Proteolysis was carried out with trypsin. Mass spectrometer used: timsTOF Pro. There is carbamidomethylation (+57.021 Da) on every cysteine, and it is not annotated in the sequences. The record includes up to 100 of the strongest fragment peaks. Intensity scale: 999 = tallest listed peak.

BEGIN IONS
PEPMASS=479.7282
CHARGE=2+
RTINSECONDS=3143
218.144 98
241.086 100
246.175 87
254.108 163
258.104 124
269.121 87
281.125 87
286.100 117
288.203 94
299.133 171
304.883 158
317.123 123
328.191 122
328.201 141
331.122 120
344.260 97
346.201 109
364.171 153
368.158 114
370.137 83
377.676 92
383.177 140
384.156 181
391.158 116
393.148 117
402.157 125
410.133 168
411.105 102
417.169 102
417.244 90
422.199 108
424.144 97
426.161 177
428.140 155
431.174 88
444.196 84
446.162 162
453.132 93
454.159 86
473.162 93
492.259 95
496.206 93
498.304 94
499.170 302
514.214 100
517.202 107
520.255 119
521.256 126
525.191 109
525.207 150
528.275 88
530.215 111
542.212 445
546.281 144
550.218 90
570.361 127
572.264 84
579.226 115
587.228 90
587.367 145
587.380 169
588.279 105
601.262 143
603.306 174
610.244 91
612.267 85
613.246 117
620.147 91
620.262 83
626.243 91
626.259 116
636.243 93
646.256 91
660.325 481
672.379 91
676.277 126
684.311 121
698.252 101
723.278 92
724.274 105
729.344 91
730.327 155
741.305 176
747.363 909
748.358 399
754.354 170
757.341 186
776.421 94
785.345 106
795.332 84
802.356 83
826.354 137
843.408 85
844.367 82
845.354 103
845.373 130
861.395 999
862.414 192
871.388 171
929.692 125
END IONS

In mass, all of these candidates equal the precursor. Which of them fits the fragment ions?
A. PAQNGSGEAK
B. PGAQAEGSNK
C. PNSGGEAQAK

C, PNSGGEAQAK. The b and y ions that match come to 3 for A, 1 for B and 10 for C.

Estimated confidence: 99%
Explained peaks:
| m/z | ion |
|---|---|
| 218.144 | y2 |
| 258.104 | int(GEA) |
| 281.125 | b3-H2O |
| 299.133 | b3 |
| 331.122 | int(SGGE) |
| 346.201 | y3 |
| 417.244 | y4 |
| 422.199 | y9-H2O 2+ |
| 525.191 | b6-NH3 |
| 528.275 | y5-H2O |
| 542.212 | b6 |
| 546.281 | y5 |
| 603.306 | y6 |
| 613.246 | b7 |
| 660.325 | y7 |
| 724.274 | b8-NH3 |
| 729.344 | y8-H2O |
| 730.327 | y8-NH3 |
| 741.305 | b8 |
| 747.363 | y8 |
| 795.332 | b9-NH3 |
| 843.408 | y9-H2O |
| 844.367 | y9-NH3 |
| 861.395 | y9 |